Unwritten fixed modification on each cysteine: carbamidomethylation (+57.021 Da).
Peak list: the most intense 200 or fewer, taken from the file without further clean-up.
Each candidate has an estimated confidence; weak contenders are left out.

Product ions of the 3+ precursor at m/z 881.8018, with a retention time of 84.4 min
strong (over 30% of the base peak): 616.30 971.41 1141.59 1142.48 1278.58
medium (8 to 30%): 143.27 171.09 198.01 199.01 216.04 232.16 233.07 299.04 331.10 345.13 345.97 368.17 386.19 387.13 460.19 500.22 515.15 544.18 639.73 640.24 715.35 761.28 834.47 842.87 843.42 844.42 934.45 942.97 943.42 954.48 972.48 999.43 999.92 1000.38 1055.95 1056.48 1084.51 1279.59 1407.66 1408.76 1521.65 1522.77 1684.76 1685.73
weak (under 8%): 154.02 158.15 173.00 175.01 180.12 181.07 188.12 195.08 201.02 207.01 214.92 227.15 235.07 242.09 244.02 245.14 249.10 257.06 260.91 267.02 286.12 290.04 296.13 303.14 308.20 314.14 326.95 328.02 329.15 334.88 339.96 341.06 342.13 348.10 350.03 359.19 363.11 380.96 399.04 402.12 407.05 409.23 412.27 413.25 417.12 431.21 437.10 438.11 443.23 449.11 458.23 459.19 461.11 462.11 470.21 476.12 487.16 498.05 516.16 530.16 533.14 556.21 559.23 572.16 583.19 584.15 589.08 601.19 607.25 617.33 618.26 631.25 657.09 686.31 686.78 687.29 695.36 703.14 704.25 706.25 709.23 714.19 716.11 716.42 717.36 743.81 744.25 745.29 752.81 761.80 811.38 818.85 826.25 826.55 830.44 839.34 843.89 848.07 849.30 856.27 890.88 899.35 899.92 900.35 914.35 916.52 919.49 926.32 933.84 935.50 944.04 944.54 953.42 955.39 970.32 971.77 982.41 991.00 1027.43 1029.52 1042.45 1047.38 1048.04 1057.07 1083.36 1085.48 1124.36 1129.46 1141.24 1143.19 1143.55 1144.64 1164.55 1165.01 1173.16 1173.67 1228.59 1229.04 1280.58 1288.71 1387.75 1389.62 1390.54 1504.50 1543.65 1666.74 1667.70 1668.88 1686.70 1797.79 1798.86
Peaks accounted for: 175.01 y1 +R | 232.16 y2 +G | 331.10 y3 +V | 460.19 y4 +E | 559.23 y5 +V | 616.30 y6 +G | 715.35 y7 +V | 843.42 y8 +Q | 971.41 y9 +Q | 1084.51 y10 +I | 1141.59 y11 +G | 1278.58 y12 +H | 639.73 y12^2+ | 1407.66 y13 +E | 1521.65 y14 +N | 761.28 y14^2+ | 1684.76 y15 +Y | 842.87 y15^2+ | 1797.79 y16 +I | 899.35 y16^2+ | 942.97 y17^2+ +S | 999.43 y18^2+ +L | 1055.95 y19^2+ +L | 171.09 b2 +GI | 299.04 b3 +Q | 386.19 b4 +S | 533.14 b5 +F | 953.42 y9-H2O | 954.48 y9-NH3 | 368.17 b4-H2O | 515.15 b5-H2O | 934.45 y17-NH3^2+ or y17-H2O^2+ | 617.33 y6 M+1 | 955.39 y9-NH3 M+1 | 1085.48 y10 M+1 | 1142.48 y11 M+1 | 1279.59 y12 M+1 | 1408.76 y13 M+1 | 1522.77 y14 M+1 | 1685.73 y15 M+1 | 1798.86 y16 M+1
Candidate sequences: {"GIQSFLLSIYNEHGIQQVGVEVGR": "99%"}
Modifications: none
Formula: C118H187N33O36
Error: +0.7 ppm
Share of listed intensity explained: 47%
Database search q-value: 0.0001
Order not fixed by the main ion series: G1-I2

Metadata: Proteolysis was carried out with trypsin. The spectra were recorded with HCD fragmentation. Fragment tolerance: 0.5 m/z.